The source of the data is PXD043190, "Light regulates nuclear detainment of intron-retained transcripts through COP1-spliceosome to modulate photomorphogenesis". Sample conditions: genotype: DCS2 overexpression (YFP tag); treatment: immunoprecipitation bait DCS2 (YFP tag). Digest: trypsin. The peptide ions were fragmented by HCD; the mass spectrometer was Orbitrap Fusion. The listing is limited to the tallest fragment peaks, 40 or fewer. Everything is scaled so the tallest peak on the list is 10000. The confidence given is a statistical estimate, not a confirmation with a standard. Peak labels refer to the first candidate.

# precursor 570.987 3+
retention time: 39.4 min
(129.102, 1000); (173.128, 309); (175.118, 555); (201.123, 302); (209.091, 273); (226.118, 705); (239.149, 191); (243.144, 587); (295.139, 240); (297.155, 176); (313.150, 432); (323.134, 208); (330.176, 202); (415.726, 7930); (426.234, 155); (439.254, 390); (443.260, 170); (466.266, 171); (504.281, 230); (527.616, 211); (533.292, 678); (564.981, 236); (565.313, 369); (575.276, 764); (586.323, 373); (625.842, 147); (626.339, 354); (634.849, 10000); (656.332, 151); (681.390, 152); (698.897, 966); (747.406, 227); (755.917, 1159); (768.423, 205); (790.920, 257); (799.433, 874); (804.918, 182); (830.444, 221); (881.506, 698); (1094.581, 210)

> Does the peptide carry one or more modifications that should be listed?
Modifications to report: none.

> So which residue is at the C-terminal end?
R, that is, arginine.

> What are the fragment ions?
y1 +R = 175.118; y5 = 575.276; y7 +VR = 830.444; y7^2+ = 415.726; y10^2+ +LLD = 586.323; y11^2+ +P = 634.849; y12^2+ +K = 698.897; y12^3+ = 466.266; y13^2+ +N = 755.917; y13^3+ = 504.281; y14^2+ +S = 799.433; y14^3+ = 533.292; b2 +LS = 201.123; b4 +NK = 443.260; b8 = 881.506; y11-H2O^2+ = 625.842; y11-NH3^2+ = 626.339; y13-NH3^2+ = 747.406; y14-NH3^2+ = 790.920; b3-H2O = 297.155; b4-NH3 = 426.234; a2 = 173.128; prec-H2O^3+ = 564.981; prec-NH3^3+ = 565.313; NK internal = 243.144; SNK internal = 330.176; PLLD internal = 439.254

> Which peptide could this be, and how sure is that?
LSNKPLLDVRPSSER [very strong]